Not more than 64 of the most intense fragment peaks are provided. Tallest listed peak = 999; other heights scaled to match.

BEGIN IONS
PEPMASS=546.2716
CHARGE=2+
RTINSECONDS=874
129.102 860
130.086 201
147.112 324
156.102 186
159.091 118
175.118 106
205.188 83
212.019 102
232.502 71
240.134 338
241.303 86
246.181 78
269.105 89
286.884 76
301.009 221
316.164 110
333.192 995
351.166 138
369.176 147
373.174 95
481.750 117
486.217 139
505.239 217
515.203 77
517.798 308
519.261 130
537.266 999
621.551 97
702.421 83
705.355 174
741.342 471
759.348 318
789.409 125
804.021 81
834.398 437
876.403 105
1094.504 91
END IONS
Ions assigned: y1+ +K (147.112) | y2+ +W (333.192) | y4+ +GD (505.239) | y5+ +K[Lactyl] (705.355) | y6+ +E (834.398) | y7++ +K (481.750) | b6+ (759.348) | y1-H2O+ (129.102) | y1-NH3+ (130.086) | y2-NH3+ (316.164) | b2-H2O+ (240.134) | b3-H2O+ (369.176) | b6-H2O+ (741.342) | p-H2O++ (537.266) | int K[Lactyl]GD (373.174) | Imm-W (159.091)
Hits:
- EKEK[Lactyl]GDWK | 0.75

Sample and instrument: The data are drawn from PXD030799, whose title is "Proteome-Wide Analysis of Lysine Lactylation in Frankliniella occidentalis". Sample source (organism): Frankliniella sp. BIOUG14947-G11. The sample: material: whole insect; extract: anti-lactyllysine immunoaffinity enrichment. Proteins were subjected to digestion with trypsin. Instrument and fragmentation method: Q Exactive HF, HCD.